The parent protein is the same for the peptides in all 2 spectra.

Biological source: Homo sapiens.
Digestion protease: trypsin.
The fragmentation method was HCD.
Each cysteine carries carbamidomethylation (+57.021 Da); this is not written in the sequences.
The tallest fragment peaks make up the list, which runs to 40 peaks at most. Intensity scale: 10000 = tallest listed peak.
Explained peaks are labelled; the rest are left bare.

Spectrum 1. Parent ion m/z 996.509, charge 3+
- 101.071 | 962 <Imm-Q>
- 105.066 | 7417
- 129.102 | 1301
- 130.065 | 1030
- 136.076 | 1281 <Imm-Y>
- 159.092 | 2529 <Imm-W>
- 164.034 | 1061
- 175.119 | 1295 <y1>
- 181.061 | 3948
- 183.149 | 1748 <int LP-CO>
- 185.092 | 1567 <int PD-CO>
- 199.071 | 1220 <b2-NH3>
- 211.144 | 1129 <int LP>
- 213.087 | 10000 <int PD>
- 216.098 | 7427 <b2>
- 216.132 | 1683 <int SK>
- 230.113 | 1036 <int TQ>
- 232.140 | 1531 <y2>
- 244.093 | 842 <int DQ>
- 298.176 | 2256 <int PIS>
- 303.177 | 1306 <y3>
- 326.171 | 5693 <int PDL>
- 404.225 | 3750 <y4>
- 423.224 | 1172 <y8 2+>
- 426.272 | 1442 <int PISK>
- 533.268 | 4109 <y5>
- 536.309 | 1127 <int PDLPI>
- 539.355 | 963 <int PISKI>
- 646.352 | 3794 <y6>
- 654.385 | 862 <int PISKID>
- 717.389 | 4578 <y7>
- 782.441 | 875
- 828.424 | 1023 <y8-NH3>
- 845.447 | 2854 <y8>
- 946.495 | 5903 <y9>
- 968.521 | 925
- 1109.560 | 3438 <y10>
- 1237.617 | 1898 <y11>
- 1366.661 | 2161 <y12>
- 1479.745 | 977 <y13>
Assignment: SQPDLPISKIDQWLEQYTQAIETAGR
Assignment confidence: very high

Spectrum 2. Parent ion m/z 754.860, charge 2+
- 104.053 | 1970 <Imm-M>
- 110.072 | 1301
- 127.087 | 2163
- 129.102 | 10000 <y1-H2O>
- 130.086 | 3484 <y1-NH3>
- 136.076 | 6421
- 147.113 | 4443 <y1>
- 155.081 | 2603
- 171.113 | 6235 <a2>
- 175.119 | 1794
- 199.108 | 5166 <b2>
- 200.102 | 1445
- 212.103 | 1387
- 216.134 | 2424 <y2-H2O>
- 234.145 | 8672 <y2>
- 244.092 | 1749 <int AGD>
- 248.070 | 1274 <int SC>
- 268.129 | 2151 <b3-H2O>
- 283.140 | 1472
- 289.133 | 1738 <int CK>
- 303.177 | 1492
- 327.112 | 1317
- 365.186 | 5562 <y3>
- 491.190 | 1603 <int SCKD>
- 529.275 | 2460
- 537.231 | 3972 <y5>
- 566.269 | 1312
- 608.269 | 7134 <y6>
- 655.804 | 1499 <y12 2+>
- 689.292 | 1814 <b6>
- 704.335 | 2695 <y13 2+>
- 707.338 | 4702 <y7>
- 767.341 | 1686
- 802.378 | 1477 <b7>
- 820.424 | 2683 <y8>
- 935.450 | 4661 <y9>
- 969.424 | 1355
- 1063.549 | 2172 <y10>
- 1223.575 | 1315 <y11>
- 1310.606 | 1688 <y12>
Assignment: TPSCKDIVAGDMSK
Assignment confidence: very high

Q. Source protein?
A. Lymphocyte-specific protein 1 (LSP1, P33241).

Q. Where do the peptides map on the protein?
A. SQPDLPISKIDQWLEQYTQAIETAGR (218-243), TPSCKDIVAGDMSK (280-293).

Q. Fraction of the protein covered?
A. 40/339 residues (12%).